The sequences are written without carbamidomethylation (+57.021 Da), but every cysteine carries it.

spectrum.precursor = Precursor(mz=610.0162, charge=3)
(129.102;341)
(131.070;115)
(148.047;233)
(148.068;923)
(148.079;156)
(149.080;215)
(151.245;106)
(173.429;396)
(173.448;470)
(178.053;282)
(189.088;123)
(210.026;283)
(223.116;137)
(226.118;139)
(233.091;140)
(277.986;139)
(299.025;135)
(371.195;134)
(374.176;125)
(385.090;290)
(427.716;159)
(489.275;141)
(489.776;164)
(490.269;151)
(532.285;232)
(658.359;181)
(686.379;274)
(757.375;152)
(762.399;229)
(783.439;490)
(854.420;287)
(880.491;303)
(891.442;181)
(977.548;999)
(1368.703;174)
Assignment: TPQPVSIKPPPPEVVSR - very likely
Modifications: none; Elemental formula: C83H138N22O24; Theoretical neutral mass: 1827.0254 Da; Precursor mass error: +0.7 ppm; Intensity explained: 26%; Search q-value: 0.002; Protein match: Protein CASC3 (Casc3, Q8K3W3); Neutral mass: 1827.027 Da; Stretches of unproven order: T1-K8, P12-R17
Labelled peaks: 686.38 = y6, 783.44 = y7, 880.49 = y8, 977.55 = y9, 489.28 = y9++, 489.78 = y9++ isotope

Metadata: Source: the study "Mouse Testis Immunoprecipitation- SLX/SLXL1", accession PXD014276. Species sampled: Mus musculus. The sample: material: testis lysate; treatment: SLX/SLXL1 antibody immunoprecipitation. The proteins had been digested by trypsin. Which fragmentation method? HCD.